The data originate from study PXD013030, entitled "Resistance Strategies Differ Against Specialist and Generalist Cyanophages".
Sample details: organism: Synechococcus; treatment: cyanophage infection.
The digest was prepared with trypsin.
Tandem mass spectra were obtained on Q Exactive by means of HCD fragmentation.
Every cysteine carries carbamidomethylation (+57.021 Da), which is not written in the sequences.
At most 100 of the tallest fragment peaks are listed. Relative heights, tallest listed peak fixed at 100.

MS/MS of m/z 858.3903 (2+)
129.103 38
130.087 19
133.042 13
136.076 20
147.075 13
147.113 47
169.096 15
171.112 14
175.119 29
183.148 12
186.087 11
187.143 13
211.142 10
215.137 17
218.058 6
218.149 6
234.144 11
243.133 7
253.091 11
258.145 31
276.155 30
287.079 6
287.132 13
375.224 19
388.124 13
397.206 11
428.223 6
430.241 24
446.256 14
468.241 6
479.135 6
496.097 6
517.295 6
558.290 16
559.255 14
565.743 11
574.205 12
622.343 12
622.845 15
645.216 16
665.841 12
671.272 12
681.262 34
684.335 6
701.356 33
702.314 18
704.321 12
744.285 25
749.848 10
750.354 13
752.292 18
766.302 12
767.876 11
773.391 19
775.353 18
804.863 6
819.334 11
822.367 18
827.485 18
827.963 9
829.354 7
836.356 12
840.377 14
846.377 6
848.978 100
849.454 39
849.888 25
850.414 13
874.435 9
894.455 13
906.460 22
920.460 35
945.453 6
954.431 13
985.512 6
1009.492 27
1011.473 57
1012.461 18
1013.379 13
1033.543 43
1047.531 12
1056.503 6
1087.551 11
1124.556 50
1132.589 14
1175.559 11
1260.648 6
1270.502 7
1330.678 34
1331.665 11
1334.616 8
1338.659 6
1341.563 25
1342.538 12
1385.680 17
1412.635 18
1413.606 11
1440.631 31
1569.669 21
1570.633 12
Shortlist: {"GCCTIIGGGDSVAAVEK + a sodium ion in place of a proton (+21.982 Da) (site open)": "good, 90%"}
Peak identities: 129.103 y1-H2O; 130.087 y1-NH3; 133.042 imm. C(cam); 147.113 y1; 218.058 b2; 258.145 y2-H2O; 276.155 y2; 375.224 y3; 446.256 y4; 479.135 b4; 517.295 y5; 574.205 b5-H2O; 749.848 y15^2; 750.354 y15^2 isotope; 819.334 b8; 849.888 precursor-NH3^2; 1011.473 y11; 1013.379 b10; 1124.556 y12; 1270.502 b13; 1341.563 b14; 1412.635 a15; 1440.631 b15; 1569.669 b16